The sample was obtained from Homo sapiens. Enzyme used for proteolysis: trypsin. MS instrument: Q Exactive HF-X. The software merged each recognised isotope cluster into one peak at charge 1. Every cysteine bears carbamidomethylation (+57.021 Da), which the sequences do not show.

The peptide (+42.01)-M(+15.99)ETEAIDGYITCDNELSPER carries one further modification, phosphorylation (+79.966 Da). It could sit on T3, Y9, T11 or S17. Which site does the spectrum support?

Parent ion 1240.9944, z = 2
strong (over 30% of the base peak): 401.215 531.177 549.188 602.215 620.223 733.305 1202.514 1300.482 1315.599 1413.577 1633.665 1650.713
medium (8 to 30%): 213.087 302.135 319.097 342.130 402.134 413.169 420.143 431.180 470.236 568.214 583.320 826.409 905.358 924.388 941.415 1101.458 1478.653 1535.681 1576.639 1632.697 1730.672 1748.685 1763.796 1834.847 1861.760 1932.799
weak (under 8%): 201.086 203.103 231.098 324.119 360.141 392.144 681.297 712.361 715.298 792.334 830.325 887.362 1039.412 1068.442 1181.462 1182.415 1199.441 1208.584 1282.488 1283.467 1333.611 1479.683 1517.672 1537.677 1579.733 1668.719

The site of modification is S17; the peptide is (+42.01)-M(+15.99)ETEAIDGYITCDNELS(+79.97)PER. The ion evidence from y4+ at 568.214, y5+ at 681.297 and y7+ at 924.388 matches a modified S17 and not a modification on T11. Take y7+ at 924.388, y10+ at 1300.482 and y11+ at 1413.577: this evidence fits S17 and not Y9. For b4+ at 549.188, b5+ at 620.223 and y10+ at 1300.482, S17 gives a match and placement on T3 gives none.

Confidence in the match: confident
Fragment assignments: 201.086: int EA | 203.103: int ET-CO | 213.087: int ET-H2O | 231.098: int ET | 302.135: int TEA | 319.097: b2+ | 342.130: int ETE-H2O | 360.141: int ETE | 392.144: a3+ | 401.215: y3+ | 402.134: b3-H2O+ | 420.143: b3+ | 431.180: int ETEA | 470.236: y4-H3PO4+ | 531.177: b4-H2O+ | 549.188: b4+ | 568.214: y4+ | 583.320: y5-H3PO4+ | 602.215: b5-H2O+ | 620.223: b5+ | 681.297: y5+ | 712.361: y6-H3PO4+ | 715.298: b6-H2O+ | 733.305: b6+ | 792.334: y6-H2O+ | 826.409: y7-H3PO4+ | 830.325: b7-H2O+ | 905.358: b8+ | 924.388: y7+ | 1039.412: y8+ | 1101.458: y9-H3PO4+ | 1182.415: y9-NH3+ | 1199.441: y9+ | 1202.514: y10-H3PO4+ | 1282.488: y10-H2O+ | 1283.467: y10-NH3+ | 1300.482: y10+ | 1315.599: y11-H3PO4+ | 1413.577: y11+ | 1478.653: y12-H3PO4+ | 1535.681: y13-H3PO4+ | 1576.639: y12+ | 1633.665: y13+ | 1650.713: y14-H3PO4+ | 1730.672: y14-H2O+ | 1748.685: y14+ | 1763.796: y15-H3PO4+ | 1834.847: y16-H3PO4+ | 1861.760: y15+ | 1932.799: y16+